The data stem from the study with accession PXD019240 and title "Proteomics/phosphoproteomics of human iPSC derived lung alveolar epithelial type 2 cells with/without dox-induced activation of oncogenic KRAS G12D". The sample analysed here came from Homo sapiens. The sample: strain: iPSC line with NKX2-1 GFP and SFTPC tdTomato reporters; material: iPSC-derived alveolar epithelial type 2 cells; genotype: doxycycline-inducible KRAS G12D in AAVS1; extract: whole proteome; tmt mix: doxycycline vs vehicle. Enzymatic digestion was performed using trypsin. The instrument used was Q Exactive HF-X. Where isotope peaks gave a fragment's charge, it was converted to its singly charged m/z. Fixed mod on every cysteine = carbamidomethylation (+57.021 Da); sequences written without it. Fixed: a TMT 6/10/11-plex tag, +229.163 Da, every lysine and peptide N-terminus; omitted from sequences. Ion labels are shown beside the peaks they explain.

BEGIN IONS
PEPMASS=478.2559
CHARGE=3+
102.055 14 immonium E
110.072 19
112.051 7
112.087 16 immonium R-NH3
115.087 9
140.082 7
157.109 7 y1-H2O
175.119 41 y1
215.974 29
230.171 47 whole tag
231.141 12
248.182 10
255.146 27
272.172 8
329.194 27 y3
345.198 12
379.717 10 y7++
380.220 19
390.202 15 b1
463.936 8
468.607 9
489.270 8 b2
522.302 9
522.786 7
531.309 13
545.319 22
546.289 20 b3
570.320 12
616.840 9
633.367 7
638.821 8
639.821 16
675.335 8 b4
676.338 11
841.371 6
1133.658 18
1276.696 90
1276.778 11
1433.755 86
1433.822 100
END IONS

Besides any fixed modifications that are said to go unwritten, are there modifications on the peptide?
None to report.

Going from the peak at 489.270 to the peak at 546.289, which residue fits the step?
Here the gap is 57.019, a match for glycine (G) with its residue mass of 57.021.

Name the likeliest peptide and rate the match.
1. CVGETATRPGR, 95%

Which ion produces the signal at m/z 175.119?
Identity of m/z 175.119: y1 - the last residue (R), charge 1+.